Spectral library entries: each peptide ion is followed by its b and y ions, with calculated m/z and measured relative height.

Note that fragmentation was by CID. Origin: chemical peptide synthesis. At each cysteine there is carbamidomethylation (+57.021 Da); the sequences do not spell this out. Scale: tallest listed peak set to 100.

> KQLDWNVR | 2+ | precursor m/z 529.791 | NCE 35
175.119	5 y(1)
257.161	4 b(2)
274.187	3 y(2)
345.172	1 y(5)++
370.245	5 b(3)
388.230	10 y(3)
465.743	7 y(7)++
485.272	32 b(4)
574.310	60 y(4)
671.351	1 b(5)
689.337	26 y(5)
785.394	1 b(6)
802.421	65 y(6)
884.462	5 b(7)
930.479	100 y(7)

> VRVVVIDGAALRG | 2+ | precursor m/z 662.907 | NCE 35
256.177	4 b(2)
355.245	1 b(3)
416.262	1 y(4)
454.314	2 b(4)
455.279	1 b(9)++
487.299	1 y(5)
544.320	100 y(6)
547.340	1 b(11)++
553.382	5 b(5)
613.372	3 y(12)++
625.391	17 b(12)++
666.466	1 b(6)
772.431	9 y(8)
781.493	90 b(7)
838.515	2 b(8)
871.500	9 y(9)
909.552	4 b(9)
970.568	8 y(10)
980.589	9 b(10)
1069.636	15 y(11)
1093.673	3 b(11)

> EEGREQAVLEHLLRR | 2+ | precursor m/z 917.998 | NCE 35
472.215	4 b(4)
601.258	4 b(5)
617.873	2 y(10)++
682.394	6 y(11)++
694.447	21 y(5)
696.349	4 b(12)++
729.316	2 b(6)
752.891	4 b(13)++
760.444	4 y(12)++
788.955	77 y(13)++
800.353	8 b(7)
823.490	10 y(6)
830.942	100 b(14)++
853.476	42 y(14)++
1012.506	4 b(9)
1106.679	4 y(9)
1141.548	27 b(10)
1234.738	6 y(10)
1363.781	4 y(11)
1391.691	2 b(12)
1504.775	6 b(13)
1660.877	37 b(14)

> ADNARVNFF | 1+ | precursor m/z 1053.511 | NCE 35
528.253	4 b(5)
627.321	1 b(6)
682.367	1 y(5)
741.364	2 b(7)
753.404	3 y(6)
867.447	100 y(7)
888.432	6 b(8)

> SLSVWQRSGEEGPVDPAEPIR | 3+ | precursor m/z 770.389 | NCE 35
288.203	3 y(2)
341.698	10 y(6)++
385.256	29 y(3)
387.224	3 b(4)
399.211	4 y(7)++
497.272	33 y(9)++
501.262	2 b(9)++
514.298	5 y(4)
525.783	26 y(10)++
565.783	5 b(10)++
573.303	3 b(5)
585.336	5 y(5)
590.304	12 y(11)++
630.304	17 b(11)++
654.825	2 y(12)++
658.815	35 b(12)++
682.388	100 y(6)
683.336	37 y(13)++
701.362	6 b(6)
707.341	7 b(13)++
726.852	10 y(14)++
756.876	54 b(14)++
797.415	64 y(7)
804.902	29 y(15)++
814.389	76 b(15)++
857.463	12 b(7)
862.916	7 b(16)++
868.932	22 y(16)++
896.484	6 y(8)
898.434	10 b(17)++
944.495	8 b(8)
961.971	60 y(17)++
962.955	69 b(18)++
993.536	35 y(9)
1001.516	3 b(9)
1011.482	17 b(19)++
1050.558	17 y(10)
1055.022	45 y(19)++
1068.024	3 b(20)++
1130.559	13 b(10)
1179.600	5 y(11)
1259.601	18 b(11)
1316.623	20 b(12)
1365.664	1 y(13)
1512.744	2 b(14)
1627.771	3 b(15)

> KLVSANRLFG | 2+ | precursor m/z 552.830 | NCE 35
223.108	4 y(2)
242.186	9 b(2)
303.672	2 y(5)++
336.192	1 y(3)
341.255	13 b(3)
385.238	6 b(7)++
428.287	12 b(4)
432.240	4 y(8)++
441.780	18 b(8)++
488.782	3 y(9)++
492.293	6 y(4)
499.324	5 b(5)
515.314	62 b(9)++
606.336	13 y(5)
613.367	2 b(6)
677.373	20 y(6)
764.405	83 y(7)
769.468	3 b(7)
863.473	100 y(8)
882.552	5 b(8)
976.557	53 y(9)

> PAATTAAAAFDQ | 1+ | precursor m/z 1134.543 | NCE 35
341.182	3 b(4)
442.230	3 b(5)
480.209	2 y(4)
513.267	9 b(6)
551.246	2 y(5)
584.304	17 b(7)
622.283	6 y(6)
655.341	29 b(8)
693.320	6 y(7)
726.378	53 b(9)
794.368	5 y(8)
873.446	48 b(10)
895.416	4 y(9)
966.453	3 y(10)
988.473	100 b(11)

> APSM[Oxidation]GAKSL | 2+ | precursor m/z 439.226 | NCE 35
132.102	4 y(1)
169.097	12 b(2)
219.134	35 y(2)
256.129	4 b(3)
311.665	2 y(6)++
330.163	3 b(7)++
347.229	12 y(3)
355.181	39 y(7)++
373.679	27 b(8)++
403.165	9 b(4)
403.707	100 y(8)++
418.266	6 y(4)
460.186	3 b(5)
475.287	26 y(5)
531.223	15 b(6)
622.323	9 y(6)
659.318	60 b(7)
709.355	46 y(7)
746.350	8 b(8)
806.408	3 y(8)

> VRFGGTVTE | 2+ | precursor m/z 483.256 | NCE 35
148.060	14 y(1)
230.637	7 b(4)++
249.108	67 y(2)
256.177	7 b(2)
348.177	4 y(3)
359.206	4 b(7)++
403.245	1 b(3)
409.730	34 b(8)++
433.722	2 y(8)++
449.224	1 y(4)
460.267	6 b(4)
506.246	1 y(5)
517.288	2 b(5)
618.336	10 b(6)
710.336	11 y(7)
717.404	100 b(7)
818.452	47 b(8)

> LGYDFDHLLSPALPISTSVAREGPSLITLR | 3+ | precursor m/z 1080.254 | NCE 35
699.907	1 y(13)++
711.298	2 b(6)
750.431	1 y(14)++
793.947	3 y(15)++
799.504	2 y(7)
848.357	13 b(7)
850.489	2 y(16)++
856.525	6 y(8)
899.015	24 y(17)++
955.557	4 y(18)++
961.441	26 b(8)
964.494	1 b(18)++
985.568	4 y(9)
991.076	4 y(19)++
1014.028	1 b(19)++
1039.602	90 y(20)++
1049.546	2 b(20)++
1083.118	5 y(21)++
1127.597	2 b(21)++
1139.660	100 y(22)++
1161.557	13 b(10)
1192.118	2 b(22)++
1196.202	43 y(23)++
1220.629	1 b(23)++
1264.732	28 y(24)++
1311.774	1 y(12)
1322.245	10 y(25)++
1329.647	2 b(12)
1395.779	3 y(26)++
1425.755	2 b(27)++
1442.731	5 b(13)
1532.821	2 b(29)++

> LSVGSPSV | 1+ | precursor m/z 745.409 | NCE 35
302.171	100 y(3)
389.203	13 y(4)
444.245	28 b(5)
446.225	15 y(5)
541.298	6 b(6)
545.293	52 y(6)
628.330	15 b(7)
632.325	5 y(7)